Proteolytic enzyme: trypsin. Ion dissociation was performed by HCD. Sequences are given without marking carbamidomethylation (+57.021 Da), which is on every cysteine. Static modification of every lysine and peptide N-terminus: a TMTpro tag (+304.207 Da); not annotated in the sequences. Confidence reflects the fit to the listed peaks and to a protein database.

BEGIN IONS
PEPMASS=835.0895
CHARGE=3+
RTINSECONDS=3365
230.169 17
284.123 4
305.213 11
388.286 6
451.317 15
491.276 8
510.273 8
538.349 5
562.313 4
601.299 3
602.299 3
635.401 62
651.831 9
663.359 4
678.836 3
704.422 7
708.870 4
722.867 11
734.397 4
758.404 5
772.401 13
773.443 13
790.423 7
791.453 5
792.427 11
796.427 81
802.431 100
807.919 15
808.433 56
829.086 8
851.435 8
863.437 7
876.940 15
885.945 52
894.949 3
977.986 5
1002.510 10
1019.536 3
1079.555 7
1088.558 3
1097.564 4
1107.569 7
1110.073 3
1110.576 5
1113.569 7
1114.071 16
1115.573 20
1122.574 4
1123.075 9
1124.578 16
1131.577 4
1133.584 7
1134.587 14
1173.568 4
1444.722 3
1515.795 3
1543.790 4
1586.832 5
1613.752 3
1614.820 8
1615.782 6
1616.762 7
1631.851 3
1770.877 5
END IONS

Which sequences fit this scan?
GEATAERPGEAAVASS(ph)PSK 99%

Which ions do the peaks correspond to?
284.123 (internal-PGE); 305.213 (cleaved tag); 451.317 (y1); 491.276 (b2); 510.273 (b7++); 538.349 (y2); 562.313 (b3); 635.401 (y3); 651.831 (b10++); 663.359 (b4); 678.836 (b11-NH3++); 704.422 (y4-H3PO4); 722.867 (b12++); 734.397 (b5); 772.401 (b13++); 791.453 (y5-H3PO4); 802.431 (precursor-H3PO4+++); 807.919 (b14++); 829.086 (precursor-H2O+++); 851.435 (b15++); 863.437 (b6); 885.945 (b16-H3PO4++); 977.986 (b18-H3PO4++); 1002.510 (b7-NH3); 1019.536 (b7); 1444.722 (b12); 1515.795 (a13); 1543.790 (b13); 1586.832 (a14); 1614.820 (b14); 1770.877 (b16-H3PO4)

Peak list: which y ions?
y1, y2 and y3.

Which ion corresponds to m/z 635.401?
m/z 635.401 corresponds to y3, i.e. the last 3 residues (PSK), charge 1+.